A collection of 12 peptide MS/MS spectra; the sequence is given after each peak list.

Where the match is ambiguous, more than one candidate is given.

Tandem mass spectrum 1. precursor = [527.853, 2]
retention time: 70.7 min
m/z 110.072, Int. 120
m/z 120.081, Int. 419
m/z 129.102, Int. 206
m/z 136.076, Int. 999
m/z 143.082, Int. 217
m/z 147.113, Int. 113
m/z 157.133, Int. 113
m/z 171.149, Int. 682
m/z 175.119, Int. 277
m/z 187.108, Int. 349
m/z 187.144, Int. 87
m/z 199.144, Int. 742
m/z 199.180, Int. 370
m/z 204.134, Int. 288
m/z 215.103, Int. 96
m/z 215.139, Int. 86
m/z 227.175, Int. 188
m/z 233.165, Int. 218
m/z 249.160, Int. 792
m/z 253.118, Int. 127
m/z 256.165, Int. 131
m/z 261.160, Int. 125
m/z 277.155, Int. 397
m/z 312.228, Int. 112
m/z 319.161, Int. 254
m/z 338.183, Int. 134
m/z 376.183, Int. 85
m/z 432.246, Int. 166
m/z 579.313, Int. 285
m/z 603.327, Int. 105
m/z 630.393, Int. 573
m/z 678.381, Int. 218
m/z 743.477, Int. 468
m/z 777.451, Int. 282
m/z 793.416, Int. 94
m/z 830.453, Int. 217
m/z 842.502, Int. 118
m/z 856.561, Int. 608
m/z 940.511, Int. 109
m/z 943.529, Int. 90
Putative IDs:
- VVIITLLQR, 99%
Labelled peaks:
* 171.149 = a2
* 175.119 = y1
* 199.144 = b2
* 312.228 = b3
* 630.393 = y5
* 743.477 = y6
* 856.561 = y7

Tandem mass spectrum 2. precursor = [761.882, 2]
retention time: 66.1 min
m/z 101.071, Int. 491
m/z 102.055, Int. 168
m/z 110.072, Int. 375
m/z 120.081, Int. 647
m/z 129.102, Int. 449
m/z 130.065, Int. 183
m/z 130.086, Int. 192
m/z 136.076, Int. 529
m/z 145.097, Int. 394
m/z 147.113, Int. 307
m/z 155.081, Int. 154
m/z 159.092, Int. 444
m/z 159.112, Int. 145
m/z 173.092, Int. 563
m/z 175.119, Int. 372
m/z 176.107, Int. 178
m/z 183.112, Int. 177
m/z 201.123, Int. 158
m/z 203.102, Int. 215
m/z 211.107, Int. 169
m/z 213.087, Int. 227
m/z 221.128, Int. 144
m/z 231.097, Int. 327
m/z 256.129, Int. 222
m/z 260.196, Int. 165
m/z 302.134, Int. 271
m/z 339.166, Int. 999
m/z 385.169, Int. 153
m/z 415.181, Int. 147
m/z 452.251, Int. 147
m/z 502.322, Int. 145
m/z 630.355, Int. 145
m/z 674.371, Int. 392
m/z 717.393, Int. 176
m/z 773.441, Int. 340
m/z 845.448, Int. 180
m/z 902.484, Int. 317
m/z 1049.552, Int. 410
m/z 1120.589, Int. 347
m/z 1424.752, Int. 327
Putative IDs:
- TATEAFEVGDEIIK, 99%
Labelled peaks:
* 102.055 = imm. E
* 120.081 = imm. F
* 129.102 = y1-18
* 130.086 = y1-17
* 145.097 = a2
* 147.113 = y1
* 155.081 = b2-18
* 173.092 = b2
* 256.129 = b3-18
* 260.196 = y2
* 302.134 = int(ATE)
* 385.169 = b4-18
* 415.181 = int(GDEI)
* 502.322 = y4
* 674.371 = y6
* 773.441 = y7
* 902.484 = y8
* 1049.552 = y9
* 1120.589 = y10

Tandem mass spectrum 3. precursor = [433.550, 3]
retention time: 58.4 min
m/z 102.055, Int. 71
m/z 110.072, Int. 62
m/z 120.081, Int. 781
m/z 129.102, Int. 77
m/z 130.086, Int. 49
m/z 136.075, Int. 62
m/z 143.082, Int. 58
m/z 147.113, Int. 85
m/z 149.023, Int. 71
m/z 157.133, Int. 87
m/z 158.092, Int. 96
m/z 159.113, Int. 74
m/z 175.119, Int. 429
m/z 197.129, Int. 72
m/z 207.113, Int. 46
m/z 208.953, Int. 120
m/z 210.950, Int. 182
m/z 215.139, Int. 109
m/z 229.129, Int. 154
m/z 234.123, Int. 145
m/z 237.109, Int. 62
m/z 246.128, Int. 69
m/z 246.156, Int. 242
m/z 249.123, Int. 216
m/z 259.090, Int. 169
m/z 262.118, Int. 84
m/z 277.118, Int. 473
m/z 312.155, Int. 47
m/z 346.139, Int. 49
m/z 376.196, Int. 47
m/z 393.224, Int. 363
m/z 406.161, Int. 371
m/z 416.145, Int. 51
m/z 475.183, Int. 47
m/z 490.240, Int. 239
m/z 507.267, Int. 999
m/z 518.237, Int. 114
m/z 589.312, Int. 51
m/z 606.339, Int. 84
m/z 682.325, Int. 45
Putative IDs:
- FEEISSVNFAR, 99%
Labelled peaks:
* 102.055 = imm. E
* 120.081 = imm. F
* 158.092 = y1-17
* 175.119 = y1
* 229.129 = y2-17
* 234.123 = int(NF-28)
* 246.156 = y2
* 249.123 = a2
* 259.090 = int(EE)
* 262.118 = int(NF)
* 277.118 = b2
* 376.196 = y3-17
* 393.224 = y3
* 406.161 = b3
* 490.240 = y4-17
* 507.267 = y4
* 589.312 = y5-17
* 606.339 = y5

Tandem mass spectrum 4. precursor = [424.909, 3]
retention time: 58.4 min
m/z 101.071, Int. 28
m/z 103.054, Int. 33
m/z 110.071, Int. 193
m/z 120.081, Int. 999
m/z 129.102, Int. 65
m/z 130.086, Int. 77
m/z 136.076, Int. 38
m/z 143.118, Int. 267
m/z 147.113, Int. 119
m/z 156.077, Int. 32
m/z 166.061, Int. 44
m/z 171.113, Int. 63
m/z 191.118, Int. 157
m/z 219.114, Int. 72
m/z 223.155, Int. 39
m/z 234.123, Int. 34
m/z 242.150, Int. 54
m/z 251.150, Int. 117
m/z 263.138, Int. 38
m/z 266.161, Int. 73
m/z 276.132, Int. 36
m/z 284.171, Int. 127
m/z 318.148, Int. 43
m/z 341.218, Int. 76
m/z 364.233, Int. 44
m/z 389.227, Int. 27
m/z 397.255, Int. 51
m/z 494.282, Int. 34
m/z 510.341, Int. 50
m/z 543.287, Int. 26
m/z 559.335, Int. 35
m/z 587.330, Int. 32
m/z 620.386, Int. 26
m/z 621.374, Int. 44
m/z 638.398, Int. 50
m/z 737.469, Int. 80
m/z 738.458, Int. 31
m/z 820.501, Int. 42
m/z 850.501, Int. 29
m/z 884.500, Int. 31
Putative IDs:
- FAGLM[Oxidation]VQLLHK, 99%
Labelled peaks:
* 101.071 = imm. Q
* 110.071 = imm. H
* 120.081 = imm. F
* 129.102 = y1-18
* 130.086 = y1-17
* 143.118 = int(GL-28)
* 147.113 = y1
* 171.113 = int(GL)
* 191.118 = a2
* 219.114 = b2
* 223.155 = int(LH-28)
* 242.150 = int(QL)
* 251.150 = int(LH)
* 266.161 = y2-18
* 276.132 = b3
* 284.171 = y2
* 318.148 = int(GLM[Oxidation])
* 341.218 = int(VQL)
* 364.233 = int(LLH)
* 397.255 = y3
* 510.341 = y4
* 621.374 = y5-17
* 638.398 = y5
* 737.469 = y6
* 820.501 = y7-64
* 884.500 = y7

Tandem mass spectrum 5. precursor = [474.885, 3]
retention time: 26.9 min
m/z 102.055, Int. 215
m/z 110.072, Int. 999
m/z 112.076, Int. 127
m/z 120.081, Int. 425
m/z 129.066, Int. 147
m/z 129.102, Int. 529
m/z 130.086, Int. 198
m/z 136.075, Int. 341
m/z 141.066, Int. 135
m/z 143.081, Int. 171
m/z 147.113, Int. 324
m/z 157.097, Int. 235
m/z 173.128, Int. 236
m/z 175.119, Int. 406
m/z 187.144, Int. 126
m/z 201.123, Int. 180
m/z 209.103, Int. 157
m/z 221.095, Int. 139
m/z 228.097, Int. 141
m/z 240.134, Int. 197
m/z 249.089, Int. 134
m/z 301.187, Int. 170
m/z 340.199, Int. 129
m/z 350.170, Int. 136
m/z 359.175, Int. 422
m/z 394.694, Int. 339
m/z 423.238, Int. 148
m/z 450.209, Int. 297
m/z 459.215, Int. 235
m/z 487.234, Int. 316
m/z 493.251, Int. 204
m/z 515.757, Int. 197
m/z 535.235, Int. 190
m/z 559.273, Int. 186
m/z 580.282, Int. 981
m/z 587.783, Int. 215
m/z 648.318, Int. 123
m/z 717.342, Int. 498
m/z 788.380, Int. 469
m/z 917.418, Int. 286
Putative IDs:
- M[Oxidation]TGSLEAHSNGFR, 99%
Labelled peaks:
* 102.055 = imm. E
* 110.072 = imm. H
* 120.081 = imm. F
* 173.128 = int(SL-28)
* 175.119 = y1
* 201.123 = int(SL)
* 209.103 = int(AH)
* 221.095 = a2
* 249.089 = b2
* 350.170 = y6-18(2+)
* 359.175 = y6(2+)
* 394.694 = y7(2+)
* 450.209 = y8-18(2+)
* 459.215 = y8(2+)
* 493.251 = y4
* 515.757 = y9(2+)
* 559.273 = y10(2+)
* 580.282 = y5
* 587.783 = y11(2+)
* 717.342 = y6
* 788.380 = y7
* 917.418 = y8

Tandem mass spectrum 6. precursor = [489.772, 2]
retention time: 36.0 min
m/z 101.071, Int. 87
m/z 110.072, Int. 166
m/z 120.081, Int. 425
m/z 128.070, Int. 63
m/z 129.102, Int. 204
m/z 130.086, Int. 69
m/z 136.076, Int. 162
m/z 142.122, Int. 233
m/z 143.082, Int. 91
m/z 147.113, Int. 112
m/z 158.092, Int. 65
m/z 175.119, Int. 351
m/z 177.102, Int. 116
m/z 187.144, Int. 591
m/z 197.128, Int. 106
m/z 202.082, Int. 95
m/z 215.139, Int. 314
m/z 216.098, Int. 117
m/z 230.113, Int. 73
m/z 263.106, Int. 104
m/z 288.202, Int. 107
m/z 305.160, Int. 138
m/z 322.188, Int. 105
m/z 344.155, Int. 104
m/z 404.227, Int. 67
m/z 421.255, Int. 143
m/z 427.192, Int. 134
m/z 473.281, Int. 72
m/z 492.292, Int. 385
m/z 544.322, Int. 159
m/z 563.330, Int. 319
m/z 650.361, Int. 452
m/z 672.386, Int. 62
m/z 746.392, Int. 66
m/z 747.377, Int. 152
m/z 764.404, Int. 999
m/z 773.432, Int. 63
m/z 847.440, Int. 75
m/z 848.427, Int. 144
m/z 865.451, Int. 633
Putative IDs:
- ITNSAAVFR, 99%
Labelled peaks:
* 120.081 = imm. F
* 143.082 = int(AA)
* 158.092 = y1-17
* 175.119 = y1
* 187.144 = a2
* 197.128 = b2-18
* 202.082 = int(NS)
* 215.139 = b2
* 216.098 = int(TN)
* 230.113 = int(SAA)
* 305.160 = y2-17
* 322.188 = y2
* 344.155 = int(NSAA)
* 404.227 = y3-17
* 421.255 = y3
* 492.292 = y4
* 563.330 = y5
* 650.361 = y6
* 746.392 = y7-18
* 747.377 = y7-17
* 764.404 = y7
* 847.440 = y8-18
* 848.427 = y8-17
* 865.451 = y8

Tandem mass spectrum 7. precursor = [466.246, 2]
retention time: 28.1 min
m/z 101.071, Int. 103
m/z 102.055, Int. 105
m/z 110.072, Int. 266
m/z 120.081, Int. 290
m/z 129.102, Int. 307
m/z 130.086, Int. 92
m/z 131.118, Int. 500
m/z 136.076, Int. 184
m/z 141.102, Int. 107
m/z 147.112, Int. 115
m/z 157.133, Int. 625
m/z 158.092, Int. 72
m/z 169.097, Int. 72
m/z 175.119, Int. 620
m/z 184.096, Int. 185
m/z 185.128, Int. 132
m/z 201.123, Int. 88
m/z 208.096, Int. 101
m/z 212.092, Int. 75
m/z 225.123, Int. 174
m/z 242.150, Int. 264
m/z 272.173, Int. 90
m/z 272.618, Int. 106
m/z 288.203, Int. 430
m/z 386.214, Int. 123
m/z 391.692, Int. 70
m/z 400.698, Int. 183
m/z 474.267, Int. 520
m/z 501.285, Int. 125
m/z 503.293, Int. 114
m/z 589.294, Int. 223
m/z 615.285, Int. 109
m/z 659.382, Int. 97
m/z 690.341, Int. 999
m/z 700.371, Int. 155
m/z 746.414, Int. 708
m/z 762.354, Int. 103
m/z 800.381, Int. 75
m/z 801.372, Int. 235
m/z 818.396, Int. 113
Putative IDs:
- LQTDGELR, 99%
Labelled peaks:
* 101.071 = imm. Q
* 102.055 = imm. E
* 158.092 = y1-17
* 175.119 = y1
* 225.123 = b2-17
* 242.150 = b2
* 288.203 = y2
* 400.698 = y7-18(2+)
* 474.267 = y4
* 589.294 = y5
* 690.341 = y6
* 801.372 = y7-17
* 818.396 = y7

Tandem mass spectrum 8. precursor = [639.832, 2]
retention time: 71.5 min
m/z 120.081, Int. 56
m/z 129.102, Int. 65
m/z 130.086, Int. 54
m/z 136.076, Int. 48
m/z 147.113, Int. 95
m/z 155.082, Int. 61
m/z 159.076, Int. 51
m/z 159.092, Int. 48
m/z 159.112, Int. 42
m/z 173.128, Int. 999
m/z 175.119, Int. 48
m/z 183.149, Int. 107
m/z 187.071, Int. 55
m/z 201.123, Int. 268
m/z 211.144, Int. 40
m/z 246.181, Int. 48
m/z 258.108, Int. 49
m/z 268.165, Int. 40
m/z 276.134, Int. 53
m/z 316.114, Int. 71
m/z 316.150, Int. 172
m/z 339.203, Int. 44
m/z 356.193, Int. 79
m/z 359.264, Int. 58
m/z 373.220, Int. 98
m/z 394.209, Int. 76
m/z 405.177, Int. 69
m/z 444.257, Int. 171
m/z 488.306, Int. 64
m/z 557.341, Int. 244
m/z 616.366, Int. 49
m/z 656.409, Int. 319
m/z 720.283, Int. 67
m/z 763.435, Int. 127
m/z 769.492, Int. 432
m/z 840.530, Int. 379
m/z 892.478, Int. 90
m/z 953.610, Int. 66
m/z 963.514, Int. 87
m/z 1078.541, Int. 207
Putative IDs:
- SLDAEFQELVK, 99%
Labelled peaks:
* 120.081 = imm. F
* 129.102 = y1-18
* 130.086 = y1-17
* 147.113 = y1
* 159.076 = int(DA-28)
* 173.128 = a2
* 187.071 = int(DA)
* 201.123 = b2
* 246.181 = y2
* 258.108 = int(QE)
* 276.134 = int(FQ)
* 316.114 = int(DAE)
* 316.150 = b3
* 359.264 = y3
* 373.220 = y6-18(2+)
* 405.177 = int(EFQ)
* 488.306 = y4
* 616.366 = y5
* 763.435 = y6
* 892.478 = y7
* 963.514 = y8
* 1078.541 = y9

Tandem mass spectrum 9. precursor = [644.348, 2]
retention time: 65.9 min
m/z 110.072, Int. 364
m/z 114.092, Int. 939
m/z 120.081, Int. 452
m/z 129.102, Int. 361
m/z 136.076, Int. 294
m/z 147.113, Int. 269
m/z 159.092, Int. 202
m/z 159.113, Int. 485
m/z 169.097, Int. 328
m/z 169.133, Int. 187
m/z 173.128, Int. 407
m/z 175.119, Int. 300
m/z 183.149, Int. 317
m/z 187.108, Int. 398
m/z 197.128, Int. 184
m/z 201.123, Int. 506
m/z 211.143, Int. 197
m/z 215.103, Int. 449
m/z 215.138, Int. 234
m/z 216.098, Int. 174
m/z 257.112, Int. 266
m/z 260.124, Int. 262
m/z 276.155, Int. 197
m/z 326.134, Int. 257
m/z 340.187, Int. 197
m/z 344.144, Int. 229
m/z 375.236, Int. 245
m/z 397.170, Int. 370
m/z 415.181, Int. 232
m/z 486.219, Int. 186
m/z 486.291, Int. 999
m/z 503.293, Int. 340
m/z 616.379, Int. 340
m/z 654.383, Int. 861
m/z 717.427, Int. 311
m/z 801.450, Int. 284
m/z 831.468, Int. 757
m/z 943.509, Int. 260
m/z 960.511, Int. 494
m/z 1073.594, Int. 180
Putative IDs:
- VDLENTIQSLR, 99%
Labelled peaks:
* 175.119 = y1
* 187.108 = a2
* 215.103 = b2
* 375.236 = y3
* 503.293 = y4
* 616.379 = y5
* 717.427 = y6
* 831.468 = y7
* 960.511 = y8
* 1073.594 = y9

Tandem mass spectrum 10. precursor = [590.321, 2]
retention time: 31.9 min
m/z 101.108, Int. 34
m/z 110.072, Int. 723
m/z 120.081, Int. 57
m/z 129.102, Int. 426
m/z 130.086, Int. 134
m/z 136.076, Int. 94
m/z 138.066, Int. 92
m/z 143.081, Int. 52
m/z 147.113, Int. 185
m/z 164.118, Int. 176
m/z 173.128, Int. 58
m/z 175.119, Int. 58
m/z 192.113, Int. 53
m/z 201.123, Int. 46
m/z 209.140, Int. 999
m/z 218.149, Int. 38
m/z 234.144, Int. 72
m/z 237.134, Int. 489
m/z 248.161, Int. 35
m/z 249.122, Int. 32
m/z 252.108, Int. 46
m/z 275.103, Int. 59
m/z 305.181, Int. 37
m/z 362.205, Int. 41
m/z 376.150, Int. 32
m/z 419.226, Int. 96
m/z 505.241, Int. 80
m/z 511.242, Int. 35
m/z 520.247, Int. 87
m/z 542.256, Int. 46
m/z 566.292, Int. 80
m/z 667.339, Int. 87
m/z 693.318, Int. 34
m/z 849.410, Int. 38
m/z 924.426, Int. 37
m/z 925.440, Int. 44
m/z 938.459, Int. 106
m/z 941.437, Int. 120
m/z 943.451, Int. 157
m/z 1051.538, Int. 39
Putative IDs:
- KLSGYANDLAK, 90%
Labelled peaks:
* 101.108 = a1
* 129.102 = y1-18
* 130.086 = y1-17
* 136.076 = imm. Y
* 147.113 = y1
* 201.123 = y2-17
* 218.149 = y2
* 849.410 = b8
* 938.459 = y9
* 1051.538 = y10

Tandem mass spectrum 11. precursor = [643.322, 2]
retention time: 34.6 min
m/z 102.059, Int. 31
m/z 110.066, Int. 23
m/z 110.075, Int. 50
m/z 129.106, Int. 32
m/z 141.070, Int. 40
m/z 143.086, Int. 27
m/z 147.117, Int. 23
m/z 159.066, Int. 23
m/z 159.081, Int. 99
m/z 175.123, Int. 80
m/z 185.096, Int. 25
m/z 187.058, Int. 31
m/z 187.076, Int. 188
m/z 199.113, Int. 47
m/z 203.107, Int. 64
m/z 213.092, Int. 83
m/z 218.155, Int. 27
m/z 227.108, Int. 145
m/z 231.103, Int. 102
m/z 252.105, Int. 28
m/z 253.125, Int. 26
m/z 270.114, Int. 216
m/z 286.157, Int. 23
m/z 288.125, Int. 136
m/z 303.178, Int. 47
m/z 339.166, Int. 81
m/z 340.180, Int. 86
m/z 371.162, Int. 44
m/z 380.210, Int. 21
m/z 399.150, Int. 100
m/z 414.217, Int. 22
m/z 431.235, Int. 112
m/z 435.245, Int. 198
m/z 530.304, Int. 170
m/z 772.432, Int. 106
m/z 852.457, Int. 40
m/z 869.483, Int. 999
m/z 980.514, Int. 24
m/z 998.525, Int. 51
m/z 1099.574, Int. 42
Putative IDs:
- GETEPEIVQQR, 99%
Labelled peaks:
* 303.178 = y2
* 399.150 = b4-18
* 431.235 = y3
* 435.245 = y7(2+)
* 530.304 = y4
* 772.432 = y6
* 852.457 = y7-17
* 869.483 = y7
* 980.514 = y8-18
* 998.525 = y8
* 1099.574 = y9

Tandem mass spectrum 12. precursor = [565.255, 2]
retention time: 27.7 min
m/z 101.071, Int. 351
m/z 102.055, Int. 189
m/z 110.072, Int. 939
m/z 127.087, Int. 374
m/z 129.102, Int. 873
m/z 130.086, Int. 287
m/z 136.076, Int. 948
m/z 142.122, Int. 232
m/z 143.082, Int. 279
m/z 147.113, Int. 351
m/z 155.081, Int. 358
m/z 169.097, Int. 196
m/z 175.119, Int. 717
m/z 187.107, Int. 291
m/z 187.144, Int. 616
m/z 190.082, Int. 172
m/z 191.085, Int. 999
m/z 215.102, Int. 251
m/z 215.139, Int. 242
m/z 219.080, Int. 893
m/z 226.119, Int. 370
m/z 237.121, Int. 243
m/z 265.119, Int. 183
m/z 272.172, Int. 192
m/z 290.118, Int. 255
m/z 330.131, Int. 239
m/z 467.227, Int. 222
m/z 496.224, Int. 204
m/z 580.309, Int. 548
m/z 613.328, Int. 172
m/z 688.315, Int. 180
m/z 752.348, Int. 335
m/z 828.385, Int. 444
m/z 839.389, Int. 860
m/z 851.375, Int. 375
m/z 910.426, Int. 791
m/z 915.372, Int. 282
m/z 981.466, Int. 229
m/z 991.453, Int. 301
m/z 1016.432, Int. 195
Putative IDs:
- M[Oxidation]AASGDIYER as its M+1 isotope, 90%
Labelled peaks:
* 102.055 = imm. E
* 136.076 = imm. Y
* 143.082 = int(AA)
* 155.081 = b2-64
* 175.119 = y1
* 191.085 = a2
* 219.080 = b2
* 226.119 = b3-64
* 290.118 = b3
* 467.227 = y3
* 580.309 = y4
* 839.389 = y7
* 910.426 = y8
* 981.466 = y9

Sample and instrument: The sample is from Drosophila melanogaster. The digest was prepared with trypsin. Spectra were acquired by HCD fragmentation; the instrument was Q Exactive.